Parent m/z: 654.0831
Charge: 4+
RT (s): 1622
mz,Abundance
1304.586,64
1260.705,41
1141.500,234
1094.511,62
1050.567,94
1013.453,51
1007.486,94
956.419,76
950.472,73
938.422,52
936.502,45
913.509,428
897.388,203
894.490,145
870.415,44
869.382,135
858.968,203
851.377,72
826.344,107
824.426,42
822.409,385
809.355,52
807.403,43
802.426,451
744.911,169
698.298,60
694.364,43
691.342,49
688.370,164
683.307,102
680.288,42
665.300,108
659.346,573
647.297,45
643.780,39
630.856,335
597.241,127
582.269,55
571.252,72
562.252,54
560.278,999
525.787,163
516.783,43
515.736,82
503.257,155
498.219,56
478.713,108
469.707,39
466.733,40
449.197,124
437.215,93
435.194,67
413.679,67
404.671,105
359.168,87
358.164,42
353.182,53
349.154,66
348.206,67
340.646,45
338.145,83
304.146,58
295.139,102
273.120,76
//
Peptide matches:
1. AHEVC(+57.02)TQALDLDPIHPEANTLIR (almost certain)
Mods: carbamidomethylation on C5
Chemical formula: C112H181N33O37S
Calculated mass: 2612.3017 Da
Precursor mass error: +0.6 ppm
Explained intensity: 41%
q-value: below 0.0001
From protein: FHA domain-containing protein (HNV28_29320, A0A7Y4MU93)
Neutral mass: 2612.303 Da
Order taken from the database: A1-E3, P13-I14, P16-R23
Identified fragments:
* 338.145 = b3+
* 340.646 = b6-H2O++
* 404.671 = b7-H2O++
* 413.679 = b7++
* 437.215 = b4+
* 449.197 = b8++
* 516.783 = y9-H2O++
* 525.787 = y9++
* 597.241 = b5+
* 630.856 = y11++
* 680.288 = b6-H2O+
* 688.370 = y12++
* 698.298 = b6+
* 744.911 = y13++
* 802.426 = y14++
* 826.344 = b7+
* 858.968 = y15++
* 894.490 = y16++
* 897.388 = b8+
* 913.509 = y8+
* 1050.567 = y9+
* 1260.705 = y11+
Further peaks fit a co-eluting peptide: NAHSATTWSGQYVGGAEAR (3+), giving y5+ 503.257, y6+ 560.278, y7+ 659.346, b7+ 683.307, y8+ 822.409, y9+ 950.472, b9+ 956.419, y10+ 1007.486, b11+ 1141.500

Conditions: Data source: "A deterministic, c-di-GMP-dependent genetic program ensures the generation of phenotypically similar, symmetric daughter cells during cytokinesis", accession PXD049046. The sample comes from Myxococcus xanthus. Experimental condition: material: cells; treatment: biotin 100 µM and cephalexin 35 µg/ml; time: 4 h; medium: 1% CTT liquid medium; extract: streptavidin enrichment of biotinylated proteins, on-bead tryptic digest. For digestion, trypsin was used. Acquisition details: instrument Orbitrap Exploris 480, fragmentation HCD.